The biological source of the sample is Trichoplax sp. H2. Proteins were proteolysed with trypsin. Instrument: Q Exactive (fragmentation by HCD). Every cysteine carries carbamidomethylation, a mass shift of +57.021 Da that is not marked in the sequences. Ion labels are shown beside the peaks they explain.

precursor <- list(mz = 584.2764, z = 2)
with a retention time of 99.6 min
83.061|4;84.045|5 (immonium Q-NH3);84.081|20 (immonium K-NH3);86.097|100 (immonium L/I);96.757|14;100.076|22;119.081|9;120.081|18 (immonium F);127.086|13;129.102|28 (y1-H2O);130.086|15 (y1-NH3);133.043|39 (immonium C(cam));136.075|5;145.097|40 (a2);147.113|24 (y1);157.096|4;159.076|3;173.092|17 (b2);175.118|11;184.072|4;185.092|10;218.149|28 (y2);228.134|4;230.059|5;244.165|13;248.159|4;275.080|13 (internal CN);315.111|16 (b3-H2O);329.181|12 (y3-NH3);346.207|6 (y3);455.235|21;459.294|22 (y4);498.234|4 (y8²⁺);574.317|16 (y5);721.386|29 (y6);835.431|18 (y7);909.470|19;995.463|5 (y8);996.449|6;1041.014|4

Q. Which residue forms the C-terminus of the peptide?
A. Lysine, i.e. K.

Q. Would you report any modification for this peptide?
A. None to report.

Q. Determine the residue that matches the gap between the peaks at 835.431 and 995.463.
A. Between the peaks lies a gap of 160.032, matching cysteine (C) with carbamidomethylation, for which the residue mass is 160.031.

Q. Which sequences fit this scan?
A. ATCNFDLQAK (very high, 99%)

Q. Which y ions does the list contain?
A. y1, y2, y3, y4, y5, y6, y7 and y8.

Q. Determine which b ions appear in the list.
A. b2.

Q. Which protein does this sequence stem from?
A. Fibrinogen C-terminal domain-containing protein (TRIADDRAFT_59876, B3S6P2, Trichoplax adhaerens), residues 135 to 144.

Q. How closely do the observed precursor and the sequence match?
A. The calculated value is m/z 584.2768, and the resulting error is -0.7 ppm.